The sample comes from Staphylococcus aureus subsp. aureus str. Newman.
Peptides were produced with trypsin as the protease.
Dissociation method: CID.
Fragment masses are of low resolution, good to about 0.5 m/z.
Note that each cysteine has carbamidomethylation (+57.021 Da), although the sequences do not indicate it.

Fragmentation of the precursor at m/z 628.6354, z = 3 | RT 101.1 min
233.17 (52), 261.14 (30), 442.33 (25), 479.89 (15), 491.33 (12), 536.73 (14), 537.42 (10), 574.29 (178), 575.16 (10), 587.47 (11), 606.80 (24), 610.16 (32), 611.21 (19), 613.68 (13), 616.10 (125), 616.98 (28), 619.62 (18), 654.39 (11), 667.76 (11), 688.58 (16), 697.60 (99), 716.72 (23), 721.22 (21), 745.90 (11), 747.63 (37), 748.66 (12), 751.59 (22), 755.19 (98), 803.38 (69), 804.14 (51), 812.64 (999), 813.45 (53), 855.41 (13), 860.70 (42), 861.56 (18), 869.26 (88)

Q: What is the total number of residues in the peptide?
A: Residues: 16.

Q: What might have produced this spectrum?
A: FLDDYGTFDHTALVNR 0.99

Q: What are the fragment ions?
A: 233.17 -> a2, 261.14 -> b2, 616.10 -> y11^2, 697.60 -> y12^2, 755.19 -> y13^2, 803.38 -> y14-H2O^2, 812.64 -> y14^2, 869.26 -> y15^2

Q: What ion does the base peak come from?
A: m/z 812.64 corresponds to y14^2, i.e. the last 14 residues (DDYGTFDHTALVNR), charge 2+.